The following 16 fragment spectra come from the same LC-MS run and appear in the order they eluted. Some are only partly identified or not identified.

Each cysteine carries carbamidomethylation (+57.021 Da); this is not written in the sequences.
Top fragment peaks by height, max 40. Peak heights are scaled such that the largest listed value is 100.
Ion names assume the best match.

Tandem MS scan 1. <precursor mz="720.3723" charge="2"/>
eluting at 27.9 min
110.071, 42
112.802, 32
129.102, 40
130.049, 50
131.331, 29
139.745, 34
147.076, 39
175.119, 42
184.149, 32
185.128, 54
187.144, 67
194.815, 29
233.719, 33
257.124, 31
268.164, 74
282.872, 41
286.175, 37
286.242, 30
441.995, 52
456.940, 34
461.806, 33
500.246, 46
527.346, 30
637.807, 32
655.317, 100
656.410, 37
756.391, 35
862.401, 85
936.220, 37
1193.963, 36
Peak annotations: no assignments
ID: unknown
Neutral mass: 1438.730 Da

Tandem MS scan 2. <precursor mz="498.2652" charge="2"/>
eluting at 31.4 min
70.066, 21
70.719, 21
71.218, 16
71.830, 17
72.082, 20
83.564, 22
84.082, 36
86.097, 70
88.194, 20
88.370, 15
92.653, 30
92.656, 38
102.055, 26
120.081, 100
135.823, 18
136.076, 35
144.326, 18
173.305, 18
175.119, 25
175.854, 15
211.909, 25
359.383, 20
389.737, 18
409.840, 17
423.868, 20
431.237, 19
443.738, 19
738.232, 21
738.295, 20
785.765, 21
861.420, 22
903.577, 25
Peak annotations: no assignments
ID: not identified
Neutral mass: 994.516 Da

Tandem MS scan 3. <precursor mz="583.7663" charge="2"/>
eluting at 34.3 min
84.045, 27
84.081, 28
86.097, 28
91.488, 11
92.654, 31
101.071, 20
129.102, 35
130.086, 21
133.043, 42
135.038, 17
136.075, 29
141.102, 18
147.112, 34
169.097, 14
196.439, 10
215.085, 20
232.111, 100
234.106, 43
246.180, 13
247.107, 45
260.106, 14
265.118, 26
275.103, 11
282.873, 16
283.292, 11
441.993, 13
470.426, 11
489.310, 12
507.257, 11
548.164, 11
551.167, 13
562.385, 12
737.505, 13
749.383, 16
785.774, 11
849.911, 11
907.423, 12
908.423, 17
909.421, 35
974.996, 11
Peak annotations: no assignments
ID: not identified
Neutral mass: 1165.518 Da

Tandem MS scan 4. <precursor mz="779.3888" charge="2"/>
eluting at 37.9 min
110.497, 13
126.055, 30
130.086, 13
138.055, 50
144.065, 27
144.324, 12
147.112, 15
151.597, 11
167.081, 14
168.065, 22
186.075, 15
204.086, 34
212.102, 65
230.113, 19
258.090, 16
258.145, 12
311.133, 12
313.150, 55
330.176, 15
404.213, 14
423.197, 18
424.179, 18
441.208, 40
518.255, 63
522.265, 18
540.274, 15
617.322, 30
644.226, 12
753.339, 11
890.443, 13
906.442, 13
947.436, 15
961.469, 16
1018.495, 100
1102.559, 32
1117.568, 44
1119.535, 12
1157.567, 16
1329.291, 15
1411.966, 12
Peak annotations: no assignments
ID: no peptide assigned
Neutral mass: 1556.763 Da

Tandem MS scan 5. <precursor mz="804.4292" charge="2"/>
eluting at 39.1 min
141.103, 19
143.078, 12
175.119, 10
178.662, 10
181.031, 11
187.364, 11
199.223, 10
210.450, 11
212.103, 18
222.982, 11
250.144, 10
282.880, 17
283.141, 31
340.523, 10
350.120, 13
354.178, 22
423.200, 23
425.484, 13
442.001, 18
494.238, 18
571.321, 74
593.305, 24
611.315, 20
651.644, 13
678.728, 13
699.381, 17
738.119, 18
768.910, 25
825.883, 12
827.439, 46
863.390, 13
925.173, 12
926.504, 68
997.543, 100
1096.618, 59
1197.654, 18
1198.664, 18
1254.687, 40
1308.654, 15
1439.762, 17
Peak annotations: no assignments
ID: unidentified
Neutral mass: 1606.844 Da

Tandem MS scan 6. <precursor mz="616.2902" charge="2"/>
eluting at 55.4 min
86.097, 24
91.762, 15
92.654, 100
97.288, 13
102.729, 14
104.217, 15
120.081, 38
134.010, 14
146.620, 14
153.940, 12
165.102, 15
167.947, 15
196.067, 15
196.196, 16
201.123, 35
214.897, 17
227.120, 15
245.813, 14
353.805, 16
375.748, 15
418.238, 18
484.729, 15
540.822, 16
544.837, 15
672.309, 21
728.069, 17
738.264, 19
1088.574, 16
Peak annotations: no assignments
ID: unknown
Neutral mass: 1230.566 Da

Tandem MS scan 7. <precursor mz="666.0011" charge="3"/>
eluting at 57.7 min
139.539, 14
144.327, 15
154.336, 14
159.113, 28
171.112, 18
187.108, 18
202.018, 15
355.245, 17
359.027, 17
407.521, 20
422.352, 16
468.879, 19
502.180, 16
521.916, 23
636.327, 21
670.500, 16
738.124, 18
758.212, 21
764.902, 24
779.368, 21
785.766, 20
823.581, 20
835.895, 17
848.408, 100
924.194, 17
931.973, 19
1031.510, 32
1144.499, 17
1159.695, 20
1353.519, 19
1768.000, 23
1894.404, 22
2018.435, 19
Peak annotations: no assignments
ID: none found
Neutral mass: 1994.981 Da

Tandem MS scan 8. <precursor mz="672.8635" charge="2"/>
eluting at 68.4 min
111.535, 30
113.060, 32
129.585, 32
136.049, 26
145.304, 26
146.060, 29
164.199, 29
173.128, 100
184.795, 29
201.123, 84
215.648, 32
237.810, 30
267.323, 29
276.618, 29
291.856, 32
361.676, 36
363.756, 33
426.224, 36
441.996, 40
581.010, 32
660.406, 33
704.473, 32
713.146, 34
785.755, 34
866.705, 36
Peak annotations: no assignments
ID: unassigned
Neutral mass: 1343.712 Da

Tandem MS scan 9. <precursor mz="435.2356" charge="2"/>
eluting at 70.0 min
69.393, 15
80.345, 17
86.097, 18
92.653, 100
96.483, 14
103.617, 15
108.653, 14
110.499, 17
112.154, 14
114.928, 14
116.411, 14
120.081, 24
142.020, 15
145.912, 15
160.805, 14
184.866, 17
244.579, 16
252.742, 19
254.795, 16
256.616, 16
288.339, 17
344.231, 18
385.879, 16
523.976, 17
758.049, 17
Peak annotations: no assignments
ID: not identified
Neutral mass: 868.457 Da

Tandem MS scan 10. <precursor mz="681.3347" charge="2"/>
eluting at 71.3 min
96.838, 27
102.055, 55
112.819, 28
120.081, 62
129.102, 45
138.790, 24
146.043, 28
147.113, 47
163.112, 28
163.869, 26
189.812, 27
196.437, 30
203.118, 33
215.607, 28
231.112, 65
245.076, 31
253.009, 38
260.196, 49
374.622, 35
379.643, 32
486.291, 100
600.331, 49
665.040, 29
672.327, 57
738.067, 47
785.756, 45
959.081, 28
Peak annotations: no assignments
ID: no confident match
Neutral mass: 1360.655 Da

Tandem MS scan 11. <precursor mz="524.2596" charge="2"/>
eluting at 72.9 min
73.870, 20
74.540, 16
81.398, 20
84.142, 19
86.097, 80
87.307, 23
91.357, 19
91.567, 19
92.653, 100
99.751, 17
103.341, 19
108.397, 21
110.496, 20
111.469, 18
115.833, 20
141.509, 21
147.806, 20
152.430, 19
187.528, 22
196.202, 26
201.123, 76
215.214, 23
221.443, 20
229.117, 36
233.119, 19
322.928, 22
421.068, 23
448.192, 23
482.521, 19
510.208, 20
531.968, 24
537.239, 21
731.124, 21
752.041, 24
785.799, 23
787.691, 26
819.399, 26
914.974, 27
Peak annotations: no assignments
ID: not identified
Neutral mass: 1046.505 Da

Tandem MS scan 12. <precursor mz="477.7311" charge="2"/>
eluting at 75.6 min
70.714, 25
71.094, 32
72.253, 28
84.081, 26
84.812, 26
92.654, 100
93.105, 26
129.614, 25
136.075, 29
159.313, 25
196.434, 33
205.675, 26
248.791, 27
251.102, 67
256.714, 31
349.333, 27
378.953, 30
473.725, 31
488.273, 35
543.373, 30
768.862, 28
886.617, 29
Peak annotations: 136.075 = imm. Y, 488.273 = y4
ID: DSYTVDVR (tentative)
Neutral mass: 953.448 Da

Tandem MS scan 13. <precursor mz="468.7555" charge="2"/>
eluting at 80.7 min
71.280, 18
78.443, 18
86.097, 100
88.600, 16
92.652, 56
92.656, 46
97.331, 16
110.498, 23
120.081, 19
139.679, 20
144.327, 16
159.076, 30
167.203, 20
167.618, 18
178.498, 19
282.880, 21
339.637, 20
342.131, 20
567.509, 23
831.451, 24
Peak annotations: no assignments
ID: no confident match
Neutral mass: 935.496 Da

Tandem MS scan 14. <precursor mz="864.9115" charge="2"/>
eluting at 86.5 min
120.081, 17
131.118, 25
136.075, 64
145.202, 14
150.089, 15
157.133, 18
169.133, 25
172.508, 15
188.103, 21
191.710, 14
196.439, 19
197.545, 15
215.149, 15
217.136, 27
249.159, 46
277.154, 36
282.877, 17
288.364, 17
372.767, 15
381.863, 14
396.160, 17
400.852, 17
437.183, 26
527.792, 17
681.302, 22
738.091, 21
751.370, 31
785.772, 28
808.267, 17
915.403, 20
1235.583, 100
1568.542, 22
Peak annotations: no assignments
ID: unassigned
Neutral mass: 1727.808 Da

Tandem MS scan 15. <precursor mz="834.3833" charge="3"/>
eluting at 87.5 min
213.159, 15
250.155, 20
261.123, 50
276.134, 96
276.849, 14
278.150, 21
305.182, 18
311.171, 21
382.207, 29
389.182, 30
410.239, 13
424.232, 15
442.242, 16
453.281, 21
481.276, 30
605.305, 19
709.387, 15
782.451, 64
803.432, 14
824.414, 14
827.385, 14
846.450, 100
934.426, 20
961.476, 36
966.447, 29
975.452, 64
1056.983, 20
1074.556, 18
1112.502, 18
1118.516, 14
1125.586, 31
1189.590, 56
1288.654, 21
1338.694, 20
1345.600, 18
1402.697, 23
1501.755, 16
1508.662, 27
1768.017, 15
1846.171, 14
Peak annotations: no assignments
ID: unidentified
Neutral mass: 2500.128 Da

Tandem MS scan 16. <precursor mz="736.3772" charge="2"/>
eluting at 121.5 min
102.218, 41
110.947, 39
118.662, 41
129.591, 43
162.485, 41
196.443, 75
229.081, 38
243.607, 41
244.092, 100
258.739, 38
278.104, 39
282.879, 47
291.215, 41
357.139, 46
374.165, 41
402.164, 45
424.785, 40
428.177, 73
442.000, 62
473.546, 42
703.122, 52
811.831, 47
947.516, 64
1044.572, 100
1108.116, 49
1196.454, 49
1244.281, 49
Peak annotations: no assignments
ID: no confident match
Neutral mass: 1470.740 Da

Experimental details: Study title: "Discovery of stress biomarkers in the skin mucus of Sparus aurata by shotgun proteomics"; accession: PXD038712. Source organism: Sparus aurata. Gilthead seabream were exposed to mild and more intense levels of different stressors (overcrowding, repeated net-handling, hypoxia) in triplicate tanks, with four fish per tank sampled. Skin mucus proteomes were profiled by shotgun proteomics to find minimally invasive stress biomarkers and stress-related pathway changes. Experimental condition: material: skin mucus; treatment: hypoxia. The sample was digested using trypsin. The mass spectrometer was Q Exactive.